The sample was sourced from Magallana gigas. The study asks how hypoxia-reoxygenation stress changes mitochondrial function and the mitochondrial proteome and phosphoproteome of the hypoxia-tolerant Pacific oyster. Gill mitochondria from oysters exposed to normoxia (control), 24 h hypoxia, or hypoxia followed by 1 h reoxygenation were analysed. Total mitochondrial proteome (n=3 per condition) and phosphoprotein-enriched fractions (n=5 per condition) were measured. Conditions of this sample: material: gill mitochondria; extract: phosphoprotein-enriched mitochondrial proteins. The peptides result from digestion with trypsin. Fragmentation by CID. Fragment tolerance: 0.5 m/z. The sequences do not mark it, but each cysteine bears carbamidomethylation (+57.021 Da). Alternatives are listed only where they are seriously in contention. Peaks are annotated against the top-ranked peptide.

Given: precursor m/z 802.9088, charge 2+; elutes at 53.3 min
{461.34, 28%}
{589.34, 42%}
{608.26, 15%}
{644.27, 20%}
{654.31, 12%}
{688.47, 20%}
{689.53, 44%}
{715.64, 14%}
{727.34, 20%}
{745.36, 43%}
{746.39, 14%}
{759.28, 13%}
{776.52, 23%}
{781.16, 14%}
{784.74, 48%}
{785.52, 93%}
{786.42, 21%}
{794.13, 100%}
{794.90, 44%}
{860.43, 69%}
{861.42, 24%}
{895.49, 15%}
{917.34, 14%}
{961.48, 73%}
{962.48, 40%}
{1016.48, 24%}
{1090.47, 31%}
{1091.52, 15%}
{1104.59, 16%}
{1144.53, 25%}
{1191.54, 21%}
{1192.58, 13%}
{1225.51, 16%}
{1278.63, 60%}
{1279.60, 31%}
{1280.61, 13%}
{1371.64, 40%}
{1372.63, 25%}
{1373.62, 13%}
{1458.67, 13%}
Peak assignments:
y4	461.34
y5 +Q	589.34
y6 +V	688.47
y8 +GD	860.43
y9 +T	961.48
y10 +E	1090.47
y11 +T	1191.54
y12 +S	1278.63
y13(2+) +V	689.53
b7	644.27
b8 +T	745.36
b10 +GD	917.34
b11 +V	1016.48
b12 +Q	1144.53
b14 +NI	1371.64
b15 +S	1458.67
b8-18	727.34
prec-18(2+)	794.13
b8 M+1	746.39
y8 M+1	861.42
y9 M+1	962.48
y10 M+1	1091.52
y11 M+1	1192.58
y12 M+1	1279.60
b14 M+1	1372.63
Candidates, best first:
* GVAVSTETGDVQNISK | almost certain
Mods: none | Chemical formula: C66H113N19O27 | Theoretical neutral mass: 1603.8053 Da | Error: -1.4 ppm | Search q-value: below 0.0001 | Observed mass: 1603.803 Da